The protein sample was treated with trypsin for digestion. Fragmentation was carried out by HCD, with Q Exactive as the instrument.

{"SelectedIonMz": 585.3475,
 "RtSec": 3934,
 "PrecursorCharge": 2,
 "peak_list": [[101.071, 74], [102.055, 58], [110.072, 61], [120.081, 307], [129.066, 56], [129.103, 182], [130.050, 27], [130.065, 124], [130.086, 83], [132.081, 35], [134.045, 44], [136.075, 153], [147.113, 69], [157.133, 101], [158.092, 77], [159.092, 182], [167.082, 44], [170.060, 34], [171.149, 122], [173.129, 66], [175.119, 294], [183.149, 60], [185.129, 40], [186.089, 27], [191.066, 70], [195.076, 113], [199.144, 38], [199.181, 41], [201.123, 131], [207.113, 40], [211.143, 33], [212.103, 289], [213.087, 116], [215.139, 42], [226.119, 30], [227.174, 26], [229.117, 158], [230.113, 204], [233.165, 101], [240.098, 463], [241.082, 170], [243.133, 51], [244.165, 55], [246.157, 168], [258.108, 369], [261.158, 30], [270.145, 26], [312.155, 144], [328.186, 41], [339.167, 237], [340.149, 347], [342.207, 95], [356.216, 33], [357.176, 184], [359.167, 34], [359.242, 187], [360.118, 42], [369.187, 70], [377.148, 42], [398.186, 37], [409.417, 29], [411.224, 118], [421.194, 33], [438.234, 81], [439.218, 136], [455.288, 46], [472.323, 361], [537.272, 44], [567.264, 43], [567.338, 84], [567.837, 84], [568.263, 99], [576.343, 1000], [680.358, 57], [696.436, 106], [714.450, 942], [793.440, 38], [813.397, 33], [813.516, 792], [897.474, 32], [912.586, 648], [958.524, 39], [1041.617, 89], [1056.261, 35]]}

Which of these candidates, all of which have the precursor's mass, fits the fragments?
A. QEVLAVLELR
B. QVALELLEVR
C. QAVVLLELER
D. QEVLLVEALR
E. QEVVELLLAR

Final answer: E, QEVVELLLAR. In terms of matched b and y ions, the counts are 6 for A, 2 for B, 2 for C, 7 for D and 9 for E.

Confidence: very strong, 99%
Assignments: y1 at 175.119, y2 at 246.157, y3 at 359.242, y4 at 472.323, y6 at 714.450, y7 at 813.516, y8 at 912.586, b2 at 258.108, b3 at 357.176, y1-NH3 at 158.092, y6-H2O at 696.436, b2-H2O at 240.098, b2-NH3 at 241.082, b3-H2O at 339.167, b3-NH3 at 340.149, b4-H2O at 438.234, b4-NH3 at 439.218, b5-NH3 at 568.263, b6-H2O at 680.358, b7-H2O at 793.440, a1 at 101.071, a2 at 230.113, prec-H2O^2+ at 576.343, int(LA-CO) at 157.133, int(VV-CO) at 171.149, int(LA) at 185.129, int(VV) at 199.144, int(LL-CO) at 199.181, int(EV-CO) at 201.123, int(EL-CO) at 215.139, int(LL) at 227.174, int(EV) at 229.117, int(EL) at 243.133, int(EVV) at 328.186, int(ELL) at 356.216, int(VELL) at 455.288, Imm-E at 102.055